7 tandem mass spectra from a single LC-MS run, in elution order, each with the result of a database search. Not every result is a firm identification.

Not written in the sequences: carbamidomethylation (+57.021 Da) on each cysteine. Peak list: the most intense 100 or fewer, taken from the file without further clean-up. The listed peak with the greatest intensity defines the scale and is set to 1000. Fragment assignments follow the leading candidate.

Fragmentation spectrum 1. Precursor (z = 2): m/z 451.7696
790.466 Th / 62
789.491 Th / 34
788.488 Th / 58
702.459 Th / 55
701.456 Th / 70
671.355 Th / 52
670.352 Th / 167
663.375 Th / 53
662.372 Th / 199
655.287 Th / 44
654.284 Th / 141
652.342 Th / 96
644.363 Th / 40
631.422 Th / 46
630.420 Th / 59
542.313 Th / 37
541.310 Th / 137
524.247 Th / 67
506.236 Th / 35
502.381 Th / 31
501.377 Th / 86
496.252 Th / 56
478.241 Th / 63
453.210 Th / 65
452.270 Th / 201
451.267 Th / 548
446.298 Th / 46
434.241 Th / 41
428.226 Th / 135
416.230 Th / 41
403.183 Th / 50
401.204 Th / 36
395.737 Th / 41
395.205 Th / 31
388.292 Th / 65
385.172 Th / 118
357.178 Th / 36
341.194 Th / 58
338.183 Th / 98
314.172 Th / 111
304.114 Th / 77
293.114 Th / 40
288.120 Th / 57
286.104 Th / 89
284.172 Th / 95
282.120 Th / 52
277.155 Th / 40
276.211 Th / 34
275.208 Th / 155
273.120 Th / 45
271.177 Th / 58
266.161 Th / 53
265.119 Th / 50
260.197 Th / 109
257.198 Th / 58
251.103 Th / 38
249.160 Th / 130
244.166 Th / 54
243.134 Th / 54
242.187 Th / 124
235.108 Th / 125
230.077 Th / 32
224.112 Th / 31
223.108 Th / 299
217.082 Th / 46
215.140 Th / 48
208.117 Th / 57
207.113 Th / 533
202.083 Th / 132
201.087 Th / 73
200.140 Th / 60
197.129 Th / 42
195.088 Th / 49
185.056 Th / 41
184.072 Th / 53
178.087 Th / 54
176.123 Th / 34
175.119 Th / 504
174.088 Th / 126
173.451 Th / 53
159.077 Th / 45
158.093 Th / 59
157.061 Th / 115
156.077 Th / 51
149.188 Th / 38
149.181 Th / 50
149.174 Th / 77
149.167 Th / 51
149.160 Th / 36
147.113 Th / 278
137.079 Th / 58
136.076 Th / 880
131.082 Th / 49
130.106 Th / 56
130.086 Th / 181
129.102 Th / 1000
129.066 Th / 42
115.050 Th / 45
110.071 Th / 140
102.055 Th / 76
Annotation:
mz,ion
147.113,y1
275.208,y2
388.292,y3
501.377,y4
630.420,y5
701.456,y6
788.488,y7
202.083,b2
273.120,b3
129.102,y1-H2O
130.086,y1-NH3
257.198,y2-H2O
184.072,b2-H2O
185.056,b2-NH3
174.088,a2
102.055,imm(E)
130.106,y1-H2O+i
276.211,y2+i
502.381,y4+i
631.422,y5+i
702.459,y6+i
789.491,y7+i
Call: NSAELLKK
P(correct): 30%
Other contenders: NSAEIIKK (30%); NSAELIKK (30%)
Neutral mass: 901.525 Da
Likely interfering peptide: LKSESVIK (2+, m/z 452.28): b2 242.187, y2 260.197, y4 446.298, b6 644.363, y6 662.372, y7 790.466

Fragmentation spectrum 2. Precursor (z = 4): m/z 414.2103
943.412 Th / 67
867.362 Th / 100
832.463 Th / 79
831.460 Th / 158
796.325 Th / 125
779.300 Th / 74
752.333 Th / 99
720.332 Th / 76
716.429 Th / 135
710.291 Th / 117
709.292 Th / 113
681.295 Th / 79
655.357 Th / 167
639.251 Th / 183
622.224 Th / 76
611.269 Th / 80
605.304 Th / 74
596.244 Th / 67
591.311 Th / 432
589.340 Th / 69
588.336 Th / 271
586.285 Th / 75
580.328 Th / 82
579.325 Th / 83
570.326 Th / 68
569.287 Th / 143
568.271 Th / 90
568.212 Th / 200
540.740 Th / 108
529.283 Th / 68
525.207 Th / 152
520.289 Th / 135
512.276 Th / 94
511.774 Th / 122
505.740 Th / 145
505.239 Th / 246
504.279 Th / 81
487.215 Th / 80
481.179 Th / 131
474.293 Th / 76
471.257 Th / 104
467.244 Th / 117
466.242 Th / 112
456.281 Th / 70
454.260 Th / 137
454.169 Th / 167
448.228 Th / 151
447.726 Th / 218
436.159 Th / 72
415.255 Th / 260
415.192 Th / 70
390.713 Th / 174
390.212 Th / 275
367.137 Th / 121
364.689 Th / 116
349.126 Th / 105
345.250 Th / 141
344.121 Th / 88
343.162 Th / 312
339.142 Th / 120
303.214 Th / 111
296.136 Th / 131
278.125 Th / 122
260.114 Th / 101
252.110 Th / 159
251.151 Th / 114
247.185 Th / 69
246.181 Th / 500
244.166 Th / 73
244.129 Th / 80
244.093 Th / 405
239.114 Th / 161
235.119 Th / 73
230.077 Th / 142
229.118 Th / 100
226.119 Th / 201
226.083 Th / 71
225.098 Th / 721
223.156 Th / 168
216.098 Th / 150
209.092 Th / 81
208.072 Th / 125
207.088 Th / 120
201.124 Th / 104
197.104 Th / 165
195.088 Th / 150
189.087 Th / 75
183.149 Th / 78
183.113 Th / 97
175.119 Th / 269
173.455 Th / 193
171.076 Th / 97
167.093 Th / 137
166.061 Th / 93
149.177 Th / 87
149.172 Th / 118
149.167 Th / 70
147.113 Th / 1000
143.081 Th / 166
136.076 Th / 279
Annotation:
mz,ion
147.113,y1
246.181,y2
345.250,y3
474.293,y4
588.336,y5
716.429,y6
831.460,y7
143.081,b2
596.244,b6
710.291,b7
456.281,y4-H2O
570.326,y5-H2O
247.185,y2+i
589.340,y5+i
832.463,y7+i
Call: AASHNDNLDKNEVVK
P(correct): 99%
Elemental formula: C68H112N22O26
Calculated mass: 1652.8118 Da
Precursor error: +0.2 ppm
Share of listed intensity explained: 20%
Neutral mass: 1652.812 Da

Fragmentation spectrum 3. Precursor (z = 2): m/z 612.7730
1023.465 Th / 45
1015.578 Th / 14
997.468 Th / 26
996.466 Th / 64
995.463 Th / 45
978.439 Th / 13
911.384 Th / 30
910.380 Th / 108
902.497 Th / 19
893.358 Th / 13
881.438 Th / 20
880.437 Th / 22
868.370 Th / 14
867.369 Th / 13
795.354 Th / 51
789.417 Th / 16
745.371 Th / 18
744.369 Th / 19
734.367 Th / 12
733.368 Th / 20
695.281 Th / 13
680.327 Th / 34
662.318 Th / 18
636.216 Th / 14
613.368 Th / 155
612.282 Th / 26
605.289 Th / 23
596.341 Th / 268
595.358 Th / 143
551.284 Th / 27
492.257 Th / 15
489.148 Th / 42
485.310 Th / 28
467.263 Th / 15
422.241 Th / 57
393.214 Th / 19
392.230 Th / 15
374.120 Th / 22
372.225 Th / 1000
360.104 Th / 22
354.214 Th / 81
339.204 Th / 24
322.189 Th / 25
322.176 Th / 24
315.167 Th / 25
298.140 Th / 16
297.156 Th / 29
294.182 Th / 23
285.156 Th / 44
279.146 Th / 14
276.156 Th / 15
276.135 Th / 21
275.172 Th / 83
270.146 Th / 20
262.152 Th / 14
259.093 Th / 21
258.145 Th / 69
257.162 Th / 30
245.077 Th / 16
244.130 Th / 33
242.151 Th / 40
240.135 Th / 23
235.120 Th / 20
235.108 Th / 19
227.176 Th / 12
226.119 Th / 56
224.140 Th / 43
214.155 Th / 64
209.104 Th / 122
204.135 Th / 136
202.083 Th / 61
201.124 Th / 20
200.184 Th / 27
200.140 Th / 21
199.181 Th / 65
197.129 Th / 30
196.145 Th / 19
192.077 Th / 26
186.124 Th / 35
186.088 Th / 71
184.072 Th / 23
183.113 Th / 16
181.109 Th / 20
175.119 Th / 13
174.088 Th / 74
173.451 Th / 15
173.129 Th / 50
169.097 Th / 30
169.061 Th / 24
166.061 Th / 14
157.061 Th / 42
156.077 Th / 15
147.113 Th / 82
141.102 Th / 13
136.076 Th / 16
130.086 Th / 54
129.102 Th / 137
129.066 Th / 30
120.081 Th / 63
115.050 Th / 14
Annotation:
mz,ion
147.113,y1
275.172,y2
422.241,y3
551.284,y4
680.327,y5
795.354,y6
910.380,y7
1023.465,y8
202.083,b2
315.167,b3
129.102,y1-H2O
130.086,y1-NH3
257.162,y2-H2O
258.145,y2-NH3
662.318,y5-H2O
893.358,y7-NH3
184.072,b2-H2O
297.156,b3-H2O
298.140,b3-NH3
174.088,a2
360.104,internal-DDE
374.120,internal-DEE
489.148,internal-DDEE
120.081,imm(F)
911.384,y7+i
Call: NSLDDEEFQK
P(correct): 99%
Elemental formula: C51H77N13O22
Calculated mass: 1223.5306 Da
Precursor error: +0.7 ppm
Share of listed intensity explained: 25%
Neutral mass: 1223.531 Da

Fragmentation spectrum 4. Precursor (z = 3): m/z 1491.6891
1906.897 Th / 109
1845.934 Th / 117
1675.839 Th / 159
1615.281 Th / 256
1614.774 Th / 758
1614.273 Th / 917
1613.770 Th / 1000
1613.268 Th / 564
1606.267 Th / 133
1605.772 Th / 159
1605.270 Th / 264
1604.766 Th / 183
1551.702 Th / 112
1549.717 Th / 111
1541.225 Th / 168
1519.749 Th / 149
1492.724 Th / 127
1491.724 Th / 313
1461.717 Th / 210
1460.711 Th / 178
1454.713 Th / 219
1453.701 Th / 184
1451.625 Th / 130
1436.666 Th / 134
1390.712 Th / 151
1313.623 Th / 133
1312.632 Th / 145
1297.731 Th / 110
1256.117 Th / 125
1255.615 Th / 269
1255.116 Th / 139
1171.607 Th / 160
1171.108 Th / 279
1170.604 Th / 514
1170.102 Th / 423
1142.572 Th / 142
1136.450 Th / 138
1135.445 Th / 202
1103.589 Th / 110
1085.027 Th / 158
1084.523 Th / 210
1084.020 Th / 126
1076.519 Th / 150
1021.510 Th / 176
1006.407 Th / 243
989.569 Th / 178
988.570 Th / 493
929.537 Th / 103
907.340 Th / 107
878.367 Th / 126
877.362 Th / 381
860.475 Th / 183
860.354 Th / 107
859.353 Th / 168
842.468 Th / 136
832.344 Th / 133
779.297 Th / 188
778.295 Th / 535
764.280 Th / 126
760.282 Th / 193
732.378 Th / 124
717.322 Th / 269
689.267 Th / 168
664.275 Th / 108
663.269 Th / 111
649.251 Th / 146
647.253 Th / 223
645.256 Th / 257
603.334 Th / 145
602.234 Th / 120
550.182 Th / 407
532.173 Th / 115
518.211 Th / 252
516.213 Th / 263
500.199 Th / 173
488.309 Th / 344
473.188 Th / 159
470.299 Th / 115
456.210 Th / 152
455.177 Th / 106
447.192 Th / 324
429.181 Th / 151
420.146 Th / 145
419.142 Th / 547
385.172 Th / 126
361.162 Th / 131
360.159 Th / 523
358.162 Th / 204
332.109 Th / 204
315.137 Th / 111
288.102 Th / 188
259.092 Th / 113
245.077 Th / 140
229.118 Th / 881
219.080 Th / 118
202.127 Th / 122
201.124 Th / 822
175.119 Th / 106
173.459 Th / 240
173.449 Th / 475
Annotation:
mz,ion
488.309,y4
603.334,y5
732.378,y6
860.475,y7
988.570,y8
1103.589,y9
1390.712,y12
1519.749,y13
1675.839,y15
1845.934,y17
1255.116,y22(2+)
1613.268,y29(2+)
229.118,b2
360.159,b3
447.192,b4
663.269,b6
778.295,b7
877.362,b8
1006.407,b9
1135.445,b10
470.299,y4-H2O
842.468,y7-H2O
1604.766,y29-NH3(2+)
429.181,b4-H2O
516.213,b5-H2O
645.256,b6-H2O
760.282,b7-H2O
859.353,b8-H2O
201.124,a2
219.080,internal-MS
245.077,internal-ED
259.092,internal-EE
332.109,internal-SED
358.162,internal-VEE
385.172,internal-PTEG
419.142,internal-SSED
456.210,internal-PTEGA
473.188,internal-EDVE
202.127,a2+i
361.162,b3+i
420.146,internal-SSED+i
779.297,b7+i
860.354,b8-H2O+i
878.367,b8+i
989.569,y8+i
1136.450,b10+i
1255.615,y22(2+)+i
1256.117,y22(2+)+2i
1605.270,y29-NH3(2+)+i
1605.772,y29-NH3(2+)+2i
1606.267,y29-NH3(2+)+3i
1613.770,y29(2+)+i
1614.273,y29(2+)+2i
1614.774,y29(2+)+3i
Call: DIMSSEDVEEIPTEGAFNPEYHHAVGVEASEDKKEDEIVK
P(correct): 99%
Elemental formula: C192H294N48O73S
Calculated mass: 4472.0489 Da
Precursor error: -0.8 ppm
Share of listed intensity explained: 63%
Neutral mass: 4472.045 Da

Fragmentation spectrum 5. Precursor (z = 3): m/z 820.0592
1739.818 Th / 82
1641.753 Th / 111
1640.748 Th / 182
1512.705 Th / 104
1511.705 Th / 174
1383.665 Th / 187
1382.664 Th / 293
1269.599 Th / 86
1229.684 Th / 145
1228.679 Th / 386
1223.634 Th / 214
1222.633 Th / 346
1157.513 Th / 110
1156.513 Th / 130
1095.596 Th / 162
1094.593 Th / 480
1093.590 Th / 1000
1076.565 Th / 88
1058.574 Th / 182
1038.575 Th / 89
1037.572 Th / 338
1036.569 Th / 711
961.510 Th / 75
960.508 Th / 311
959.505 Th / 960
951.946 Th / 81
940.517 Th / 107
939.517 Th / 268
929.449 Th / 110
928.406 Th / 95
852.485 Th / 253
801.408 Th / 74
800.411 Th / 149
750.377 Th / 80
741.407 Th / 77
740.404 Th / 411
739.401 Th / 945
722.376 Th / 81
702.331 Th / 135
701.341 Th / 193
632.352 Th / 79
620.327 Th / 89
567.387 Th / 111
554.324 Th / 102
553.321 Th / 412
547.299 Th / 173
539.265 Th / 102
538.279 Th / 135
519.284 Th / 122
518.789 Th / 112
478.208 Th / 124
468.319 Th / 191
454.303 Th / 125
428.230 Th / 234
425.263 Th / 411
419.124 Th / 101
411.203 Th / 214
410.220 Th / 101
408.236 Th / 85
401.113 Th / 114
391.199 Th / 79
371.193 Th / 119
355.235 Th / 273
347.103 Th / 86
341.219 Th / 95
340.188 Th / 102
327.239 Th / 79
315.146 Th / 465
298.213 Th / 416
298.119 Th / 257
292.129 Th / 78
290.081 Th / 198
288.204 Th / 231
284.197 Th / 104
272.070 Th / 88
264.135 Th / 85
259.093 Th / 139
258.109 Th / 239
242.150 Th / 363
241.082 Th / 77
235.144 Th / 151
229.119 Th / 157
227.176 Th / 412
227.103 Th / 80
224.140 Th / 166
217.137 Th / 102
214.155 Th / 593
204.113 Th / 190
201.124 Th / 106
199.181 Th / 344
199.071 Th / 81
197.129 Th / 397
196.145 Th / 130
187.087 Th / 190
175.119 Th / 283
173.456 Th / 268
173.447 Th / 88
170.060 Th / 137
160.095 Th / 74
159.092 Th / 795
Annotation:
mz,ion
175.119,y1
288.204,y2
425.263,y3
553.321,y4
739.401,y5
852.485,y6
939.517,y7
1036.569,y8
518.789,y8(2+)
1093.590,y9
547.299,y9(2+)
1222.633,y10
1382.664,y11
1511.705,y12
1640.748,y13
1739.818,y14
951.946,y15(2+)
242.150,b2
428.230,b3
408.236,y3-NH3
722.376,y5-NH3
1076.565,y9-NH3
224.140,b2-H2O
410.220,b3-H2O
411.203,b3-NH3
538.279,b4-H2O
539.265,b4-NH3
701.341,b5-H2O
702.331,b5-NH3
800.411,b6-H2O
929.449,b7-H2O
214.155,a2
201.124,internal-SI
229.119,internal-VE
241.082,internal-EE-H2O
259.093,internal-EE
264.135,internal-QY-CO
272.070,internal-EC-H2O
290.081,internal-EC
292.129,internal-QY
315.146,internal-WQ
347.103,internal-CEG
391.199,internal-QYV
401.113,internal-EEC-H2O
419.124,internal-EEC
478.208,internal-WQY
159.092,imm(W)
160.095,imm(W)+i
554.324,y4+i
740.404,y5+i
741.407,y5+2i
801.408,b6-H2O+i
940.517,y7+i
1037.572,y8+i
1038.575,y8+2i
1094.593,y9+i
1095.596,y9+2i
1223.634,y10+i
1383.665,y11+i
1512.705,y12+i
1641.753,y13+i
Call: QLWQYVEECEGPSIWQHLR
P(correct): 99%
Elemental formula: C111H160N30O32S
Calculated mass: 2457.1536 Da
Precursor error: +0.9 ppm
Share of listed intensity explained: 65%
Neutral mass: 2457.156 Da

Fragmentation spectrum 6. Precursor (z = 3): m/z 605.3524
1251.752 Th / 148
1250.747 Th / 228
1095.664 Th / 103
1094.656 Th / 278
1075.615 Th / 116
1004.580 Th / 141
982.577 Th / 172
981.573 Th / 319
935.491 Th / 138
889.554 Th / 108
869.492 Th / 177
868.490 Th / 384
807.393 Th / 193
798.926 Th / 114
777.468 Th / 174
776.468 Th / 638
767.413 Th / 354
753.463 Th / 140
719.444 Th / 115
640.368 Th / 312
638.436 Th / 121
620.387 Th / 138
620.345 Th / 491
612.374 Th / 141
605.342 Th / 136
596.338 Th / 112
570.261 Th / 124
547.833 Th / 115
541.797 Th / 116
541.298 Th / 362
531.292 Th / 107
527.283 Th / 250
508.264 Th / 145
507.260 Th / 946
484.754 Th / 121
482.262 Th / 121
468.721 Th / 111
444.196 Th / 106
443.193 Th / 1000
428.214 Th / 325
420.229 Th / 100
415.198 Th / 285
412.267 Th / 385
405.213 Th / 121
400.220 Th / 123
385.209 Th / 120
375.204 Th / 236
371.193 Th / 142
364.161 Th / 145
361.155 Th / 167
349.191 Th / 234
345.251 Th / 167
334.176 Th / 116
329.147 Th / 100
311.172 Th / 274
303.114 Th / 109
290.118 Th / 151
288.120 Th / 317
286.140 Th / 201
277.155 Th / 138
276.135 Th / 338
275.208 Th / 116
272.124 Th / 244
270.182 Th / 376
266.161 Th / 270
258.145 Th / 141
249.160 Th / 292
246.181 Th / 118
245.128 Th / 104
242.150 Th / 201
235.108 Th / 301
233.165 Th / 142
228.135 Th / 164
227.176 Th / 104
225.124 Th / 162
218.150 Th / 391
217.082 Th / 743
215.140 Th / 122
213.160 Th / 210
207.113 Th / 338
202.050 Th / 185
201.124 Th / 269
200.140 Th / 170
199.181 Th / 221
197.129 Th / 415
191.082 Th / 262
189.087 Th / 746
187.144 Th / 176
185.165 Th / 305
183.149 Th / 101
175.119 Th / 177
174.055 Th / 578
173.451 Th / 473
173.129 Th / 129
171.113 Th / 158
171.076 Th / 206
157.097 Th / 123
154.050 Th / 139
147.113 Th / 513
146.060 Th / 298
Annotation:
mz,ion
147.113,y1
246.181,y2
345.251,y3
173.129,y3(2+)
719.444,y6
776.468,y7
889.554,y8
1004.580,y9
1075.615,y10
157.097,b2
371.193,b4
428.214,b5
527.283,b6
640.368,b7
400.220,a5
612.374,a7
777.468,y7+i
Call: VGVDGVIVADLGVFQVVK
P(correct): 90%
Elemental formula: C84H140N20O24
Calculated mass: 1813.0349 Da
Precursor error: +0.2 ppm
Share of listed intensity explained: 15%
Neutral mass: 1813.035 Da
Likely interfering peptide: SEAYIGVLIDDLIHKK (3+, m/z 605.34): b2 217.082, y2 275.208, b3 288.120, y3 412.267, y5 638.436, y6 753.463, y7 868.490, y8 981.573, y9 1094.656, y11 1250.747

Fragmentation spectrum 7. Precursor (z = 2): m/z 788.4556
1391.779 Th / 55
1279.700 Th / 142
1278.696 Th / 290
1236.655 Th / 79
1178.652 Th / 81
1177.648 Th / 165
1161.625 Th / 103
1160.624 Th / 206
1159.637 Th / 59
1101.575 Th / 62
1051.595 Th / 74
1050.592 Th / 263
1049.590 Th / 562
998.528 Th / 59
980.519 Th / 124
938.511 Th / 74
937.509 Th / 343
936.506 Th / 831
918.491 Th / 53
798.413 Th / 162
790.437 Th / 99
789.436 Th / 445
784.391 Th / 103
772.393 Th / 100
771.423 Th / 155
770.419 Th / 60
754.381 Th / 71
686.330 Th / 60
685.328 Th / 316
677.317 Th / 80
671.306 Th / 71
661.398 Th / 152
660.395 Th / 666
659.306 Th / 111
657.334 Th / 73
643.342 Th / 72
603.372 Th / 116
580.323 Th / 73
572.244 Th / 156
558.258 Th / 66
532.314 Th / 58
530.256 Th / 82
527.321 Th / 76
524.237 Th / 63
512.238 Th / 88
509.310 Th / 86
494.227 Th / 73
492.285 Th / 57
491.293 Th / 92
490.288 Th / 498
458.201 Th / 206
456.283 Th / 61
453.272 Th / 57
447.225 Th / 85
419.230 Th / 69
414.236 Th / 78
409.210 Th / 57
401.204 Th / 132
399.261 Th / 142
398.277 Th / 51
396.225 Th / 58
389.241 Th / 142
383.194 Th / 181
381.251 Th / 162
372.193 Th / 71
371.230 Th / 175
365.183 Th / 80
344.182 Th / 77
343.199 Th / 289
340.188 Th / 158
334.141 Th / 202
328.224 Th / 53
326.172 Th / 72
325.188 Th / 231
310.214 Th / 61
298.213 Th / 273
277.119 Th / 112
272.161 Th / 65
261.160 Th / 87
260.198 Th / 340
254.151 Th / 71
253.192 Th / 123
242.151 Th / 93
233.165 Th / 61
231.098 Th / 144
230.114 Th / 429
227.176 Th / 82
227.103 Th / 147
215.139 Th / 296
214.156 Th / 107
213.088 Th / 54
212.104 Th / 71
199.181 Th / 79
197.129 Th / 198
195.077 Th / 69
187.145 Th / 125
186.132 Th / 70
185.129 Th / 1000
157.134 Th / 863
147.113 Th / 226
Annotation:
mz,ion
147.113,y1
260.198,y2
389.241,y3
490.288,y4
603.372,y5
660.395,y6
936.506,y8
1049.590,y9
1177.648,y10
1278.696,y11
1391.779,y12
185.129,b2
298.213,b3
399.261,b4
527.321,b5
371.230,y3-H2O
771.423,y7-H2O
918.491,y8-H2O
1159.637,y10-H2O
1160.624,y10-NH3
580.323,y10-H2O(2+)
381.251,b4-H2O
509.310,b5-H2O
157.134,a2
187.145,internal-LT-CO
197.129,internal-LT-H2O
199.181,internal-LL-CO
212.104,internal-TQ-H2O
213.088,internal-TE-H2O
214.156,internal-QL-CO
215.139,internal-LT
227.176,internal-LL
230.114,internal-TQ
231.098,internal-TE
233.165,internal-LF-CO
242.151,internal-QL
254.151,internal-GLT-H2O
261.160,internal-LF
272.161,internal-GLT
277.119,internal-FE
310.214,internal-LLT-H2O
325.188,internal-LTQ-H2O
326.172,internal-LTE-H2O
328.224,internal-LLT
334.141,internal-FEG
343.199,internal-LTQ
344.182,internal-LTE
401.204,internal-EGLT
447.225,internal-LFEG
456.283,internal-LLTQ
186.132,b2+i
491.293,y4+i
661.398,y6+i
937.509,y8+i
938.511,y8+2i
1050.592,y9+i
1051.595,y9+2i
1161.625,y10-NH3+i
1178.652,y10+i
1279.700,y11+i
Call: ALLTQLFEGLTELK
P(correct): 70%
Other contenders: ALLTQIFEGLTELK (25%)
Neutral mass: 1574.897 Da
Likely interfering peptide: REGNNLILSMPELILFDFDK (3+, m/z 788.75): y3 409.210, y4 524.237, y5 671.306, y6 784.391, y10 1236.655

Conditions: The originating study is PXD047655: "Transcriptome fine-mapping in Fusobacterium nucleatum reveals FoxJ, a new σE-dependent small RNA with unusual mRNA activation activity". The specimen is from Fusobacterium nucleatum subsp. nucleatum ATCC 23726. The study maps transcript 5' and 3' ends in Fusobacterium nucleatum and characterises FoxJ, a sigma E-dependent small RNA. Proteomics compared cells overexpressing FoxJ from a plasmid with empty-plasmid controls, by analysis of an excised SDS gel band and by label-free total proteome analysis. Recorded for this sample: strain: ATCC 23726; material: cells; genome: NZ_CP028109.1. Proteolysis: trypsin. Fragmentation was carried out by HCD, with Orbitrap Fusion as the instrument.